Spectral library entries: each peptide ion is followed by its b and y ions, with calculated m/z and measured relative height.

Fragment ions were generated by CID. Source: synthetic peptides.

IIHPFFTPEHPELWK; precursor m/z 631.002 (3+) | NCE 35
227.18 0.05 b2;
231.15 0.01 b4 2+;
288.16 0.01 y4 2+;
333.19 0.02 y2;
336.69 0.02 y5 2+;
364.23 0.30 b3;
405.22 0.05 y6 2+;
446.28 0.03 y3;
461.29 0.01 b4;
469.74 0.01 y7 2+;
477.27 0.02 b8 2+;
518.27 0.10 y8 2+;
541.79 0.01 b9 2+;
568.79 0.03 y9 2+;
575.32 0.02 y4;
608.36 0.05 b5;
610.32 0.13 b10 2+;
642.32 0.02 y10 2+;
658.84 0.01 b11 2+;
672.37 0.15 y5;
715.86 0.05 y11 2+;
723.36 0.02 b12 2+;
755.42 0.09 b6;
764.39 1.00 y12 2+;
779.91 0.02 b13 2+;
809.43 0.05 y6;
832.91 0.16 y13 2+;
856.47 0.06 b7;
872.95 0.06 b14 2+;
889.46 0.02 y14 2+;
938.47 0.01 y7;
953.52 0.01 b8;
1035.53 0.11 y8;
1082.57 0.05 b9;
1136.57 0.03 y9;
1219.63 0.01 b10;
1283.64 0.02 y10;
1430.71 0.02 y11;
1445.72 0.01 b12;
1527.76 0.01 y12

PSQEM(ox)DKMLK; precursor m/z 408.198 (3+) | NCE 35
147.11 0.18 y1;
185.09 0.05 b2;
196.12 0.01 y3 2+;
260.17 0.07 y4 2+;
260.20 0.07 y2;
313.15 0.04 b3;
317.68 0.02 y5 2+;
391.20 0.16 y6 2+;
391.24 0.16 y3;
416.68 0.02 b7 2+;
442.19 0.08 b4;
455.72 0.06 y7 2+;
482.20 0.59 b8 2+;
519.75 0.29 y8 2+;
538.74 0.64 b9 2+;
563.27 1.00 y9 2+;
589.23 0.02 b5;
634.36 0.02 y5;
704.26 0.04 b6;
781.39 0.01 y6;
832.35 0.02 b7;
910.44 0.02 y7;
963.39 0.02 b8

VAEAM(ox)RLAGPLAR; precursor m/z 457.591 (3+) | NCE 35
171.11 0.13 b2;
175.12 0.01 y1;
180.12 0.01 y3 2+;
228.65 0.05 y4 2+;
246.16 0.01 y2;
257.16 0.03 y5 2+;
292.68 0.01 y6 2+;
300.16 0.04 b3;
337.67 0.02 b6 2+;
359.24 0.01 y3;
371.19 0.02 b4;
394.21 0.08 b7 2+;
427.27 0.03 y8 2+;
429.73 0.23 b8 2+;
456.29 0.01 y4;
500.79 0.09 y9 2+;
506.77 0.01 b10 2+;
513.31 0.26 y5;
518.23 0.01 b5;
536.31 0.34 y10 2+;
563.31 0.01 b11 2+;
584.35 0.12 y6;
600.83 1.00 y11 2+;
636.35 0.58 y12 2+;
674.33 0.01 b6;
697.44 0.01 y7;
787.41 0.01 b7;
858.45 0.01 b8;
915.47 0.01 b9

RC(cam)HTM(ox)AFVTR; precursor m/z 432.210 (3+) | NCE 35
159.07 0.06 b2 2+;
175.12 0.25 y1;
188.12 0.02 y3 2+;
227.60 0.10 b3 2+;
261.66 0.04 y4 2+;
276.17 0.19 y2;
278.13 0.34 b4 2+;
317.14 0.23 b2;
351.64 0.75 b5 2+;
370.69 0.16 y6 2+;
375.24 0.53 y3;
387.16 0.73 b6 2+;
421.22 1.00 y7 2+;
454.20 0.92 b3;
460.70 0.23 b7 2+;
489.74 0.05 y8 2+;
510.23 0.16 b8 2+;
522.30 0.67 y4;
555.25 0.27 b4;
560.75 0.16 b9 2+;
569.76 0.07 y9 2+;
593.34 0.98 y5;
702.28 0.01 b5;
740.38 0.23 y6;
773.32 0.02 b6;
841.42 0.04 y7

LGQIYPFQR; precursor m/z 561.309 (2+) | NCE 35
171.11 0.02 b2;
175.12 0.02 y1;
274.15 0.01 y4 2+;
299.17 0.34 b3;
303.18 0.01 y2;
355.68 0.01 y5 2+;
412.23 0.32 y6 2+;
412.26 0.32 b4;
450.25 0.02 y3;
476.26 0.26 y7 2+;
504.77 0.05 y8 2+;
547.30 1.00 y4;
575.32 0.35 b5;
672.37 0.02 b6;
710.36 0.98 y5;
819.44 0.01 b7;
823.45 0.34 y6;
947.50 0.05 b8;
951.50 0.01 y7;
1008.53 0.02 y8

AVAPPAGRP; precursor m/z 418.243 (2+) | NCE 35
171.11 0.10 b2;
242.15 0.10 b3;
249.15 0.01 y5 2+;
272.17 0.01 y2;
297.67 1.00 y6 2+;
329.19 0.02 y3;
333.19 0.66 y7 2+;
339.20 0.04 b4;
360.71 0.09 b8 2+;
400.23 0.11 y4;
436.26 0.02 b5;
497.28 0.06 y5;
507.29 0.01 b6;
564.31 0.01 b7;
594.34 0.20 y6;
665.37 0.17 y7;
720.42 0.02 b8